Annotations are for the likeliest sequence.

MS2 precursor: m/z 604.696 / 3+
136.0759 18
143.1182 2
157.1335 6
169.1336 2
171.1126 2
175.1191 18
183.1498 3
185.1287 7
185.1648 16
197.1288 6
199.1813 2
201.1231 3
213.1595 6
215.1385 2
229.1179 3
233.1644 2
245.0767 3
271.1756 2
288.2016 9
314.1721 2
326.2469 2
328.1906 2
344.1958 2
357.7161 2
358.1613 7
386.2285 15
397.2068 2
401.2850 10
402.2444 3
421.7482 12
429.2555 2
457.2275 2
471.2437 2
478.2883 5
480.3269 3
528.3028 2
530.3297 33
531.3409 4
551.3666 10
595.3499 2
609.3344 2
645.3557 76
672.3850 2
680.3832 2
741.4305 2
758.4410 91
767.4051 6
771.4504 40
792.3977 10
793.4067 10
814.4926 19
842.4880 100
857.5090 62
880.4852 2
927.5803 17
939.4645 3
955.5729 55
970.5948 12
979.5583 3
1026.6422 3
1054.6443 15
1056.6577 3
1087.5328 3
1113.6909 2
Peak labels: 136.08 = imm Y; 157.13 = internal LA-CO; 175.12 = y1; 185.13 = internal LA; 185.16 = internal IV-CO; 201.12 = internal LD-CO; 213.16 = internal IV; 229.12 = internal LD; 245.08 = internal DE; 271.18 = y2-NH3; 288.20 = y2; 357.72 = b6++; 358.16 = internal LDE; 386.23 = b7++; 401.29 = y3; 421.75 = b8++; 429.26 = y7++; 457.23 = internal VLDE; 471.24 = internal LDEI; 478.29 = b9++; 480.33 = b4; 530.33 = y4; 551.37 = b5; 645.36 = y5; 758.44 = y6; 771.45 = b7; 814.49 = a8; 842.49 = b8; 857.51 = y7; 927.58 = a9; 955.57 = b9; 970.59 = y8; 1026.64 = a10; 1054.64 = b10
Possible sequences:
* RPLLAYGAIVLDEIIR (confidence 99%)
Calculated mass: 1811.0669 Da | Intensity explained: 88% | Backbone bonds with an ion: 12 of 15 | Protein: exopolyphosphatase (ppx, A0ABX6EHZ0) | Observed mass: 1811.066 Da | Residues whose order the peaks leave open: R1-L4

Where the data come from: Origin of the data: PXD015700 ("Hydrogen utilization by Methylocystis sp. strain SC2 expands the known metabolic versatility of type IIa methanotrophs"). Taxon: Methylocystis hydrogenophila. Conditions of this sample: strain: SC2; material: cells. The sample was digested using trypsin. Measurements were performed with Q Exactive as the instrument.